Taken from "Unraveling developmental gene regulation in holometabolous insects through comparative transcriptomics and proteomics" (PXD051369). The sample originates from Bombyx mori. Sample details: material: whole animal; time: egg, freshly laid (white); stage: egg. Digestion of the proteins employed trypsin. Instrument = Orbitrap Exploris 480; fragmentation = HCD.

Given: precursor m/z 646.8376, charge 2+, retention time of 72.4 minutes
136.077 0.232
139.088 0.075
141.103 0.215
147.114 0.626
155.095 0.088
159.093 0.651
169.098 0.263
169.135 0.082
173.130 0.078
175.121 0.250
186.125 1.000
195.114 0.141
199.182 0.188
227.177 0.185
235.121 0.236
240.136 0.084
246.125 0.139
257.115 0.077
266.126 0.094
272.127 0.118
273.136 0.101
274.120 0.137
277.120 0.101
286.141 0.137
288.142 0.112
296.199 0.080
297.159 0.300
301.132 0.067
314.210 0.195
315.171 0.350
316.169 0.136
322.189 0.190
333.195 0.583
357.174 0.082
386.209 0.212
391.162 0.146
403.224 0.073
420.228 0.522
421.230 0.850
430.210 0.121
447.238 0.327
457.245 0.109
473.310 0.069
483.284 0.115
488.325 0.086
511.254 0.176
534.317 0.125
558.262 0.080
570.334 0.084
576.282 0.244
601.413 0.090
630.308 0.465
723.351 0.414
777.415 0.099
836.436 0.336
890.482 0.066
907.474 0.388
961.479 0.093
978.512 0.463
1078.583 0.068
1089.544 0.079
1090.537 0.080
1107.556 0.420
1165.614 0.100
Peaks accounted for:
y1 +K	147.114
y2 +W	333.195
y3 +N	447.238
y4 +E	576.282
y5 +F	723.351
y6 +L	836.436
y7 +A	907.474
y8 +A	978.512
y9 +E	1107.556
b2 +GK	186.125
b3 +E	315.171
b4 +A	386.209
b5 +A	457.245
b6 +L	570.334
y2-NH3	316.169
y3-NH3	430.210
y8-NH3	961.479
y9-H2O	1089.544
y9-NH3	1090.537
b2-NH3	169.098
b3-H2O	297.159
int EAA	272.127
int NW-CO	273.136
int FE	277.120
int NW	301.132
int FEN	391.162
W immonium	159.093
Best match: GKEAALFENWK - 99%
Modifications: none; Elemental formula: C60H89N15O17; Explained intensity: 56%; Bonds covered: 9 of 10; Source protein: Fumarylacetoacetase (693082, Q2F699); Protein positions: 144-154; Observed mass: 1291.661 Da; Residues the ladder does not order: G1-K2